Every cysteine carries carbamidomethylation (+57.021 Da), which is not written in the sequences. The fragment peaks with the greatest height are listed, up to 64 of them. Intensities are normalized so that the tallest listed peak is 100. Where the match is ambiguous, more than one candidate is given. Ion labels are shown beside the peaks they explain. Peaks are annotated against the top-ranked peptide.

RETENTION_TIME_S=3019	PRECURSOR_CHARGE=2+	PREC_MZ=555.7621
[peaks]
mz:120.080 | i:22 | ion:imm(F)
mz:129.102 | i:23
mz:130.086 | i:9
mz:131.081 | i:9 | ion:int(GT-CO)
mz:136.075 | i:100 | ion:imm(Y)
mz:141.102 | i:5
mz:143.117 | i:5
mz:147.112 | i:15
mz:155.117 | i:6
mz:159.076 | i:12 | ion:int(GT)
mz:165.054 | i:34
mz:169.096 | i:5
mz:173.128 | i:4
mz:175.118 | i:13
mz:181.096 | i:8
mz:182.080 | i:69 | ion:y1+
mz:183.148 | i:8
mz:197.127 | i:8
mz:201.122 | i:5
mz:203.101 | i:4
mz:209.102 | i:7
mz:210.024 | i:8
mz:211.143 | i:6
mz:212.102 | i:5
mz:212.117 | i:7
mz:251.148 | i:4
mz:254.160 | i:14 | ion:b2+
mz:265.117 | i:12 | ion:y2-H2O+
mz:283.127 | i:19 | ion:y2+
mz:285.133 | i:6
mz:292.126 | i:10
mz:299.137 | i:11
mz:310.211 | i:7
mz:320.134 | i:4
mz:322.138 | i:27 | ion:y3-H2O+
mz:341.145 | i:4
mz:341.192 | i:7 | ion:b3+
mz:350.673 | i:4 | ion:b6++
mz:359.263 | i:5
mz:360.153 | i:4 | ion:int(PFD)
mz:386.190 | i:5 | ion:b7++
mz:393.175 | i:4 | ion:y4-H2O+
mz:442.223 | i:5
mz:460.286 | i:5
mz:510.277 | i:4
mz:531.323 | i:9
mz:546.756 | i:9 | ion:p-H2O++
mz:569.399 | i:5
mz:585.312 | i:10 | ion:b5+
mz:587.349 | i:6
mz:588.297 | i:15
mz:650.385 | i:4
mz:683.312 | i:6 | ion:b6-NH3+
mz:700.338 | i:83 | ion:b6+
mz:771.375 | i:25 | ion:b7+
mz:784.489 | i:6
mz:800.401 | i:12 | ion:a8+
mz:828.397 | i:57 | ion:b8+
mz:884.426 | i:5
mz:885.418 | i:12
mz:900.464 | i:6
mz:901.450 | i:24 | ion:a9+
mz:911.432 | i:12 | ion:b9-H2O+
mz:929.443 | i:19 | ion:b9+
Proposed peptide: RPSPFDAGTY (prob. 0.99)
PTMs: none
Formula: C50H71N13O16
Calculated mass: 1109.5142 Da
Error: -4.1 ppm
Explained intensity: 64%
From protein: Myosin-binding protein C, fast-type (Mybpc2, Q5XKE0)
Precursor neutral mass: 1109.510 Da
Order not fixed by the main ion series: R1-P2, P4-F5

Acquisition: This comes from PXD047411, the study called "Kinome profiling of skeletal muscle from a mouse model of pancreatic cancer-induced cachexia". The specimen is from Mus musculus. Conditions of this sample: strain: C57BL/6J; material: quadriceps muscle; extract: multiplexed kinase inhibitor bead enrichment. Protease for the digest: trypsin. Instrument: Q Exactive HF; fragmentation: HCD.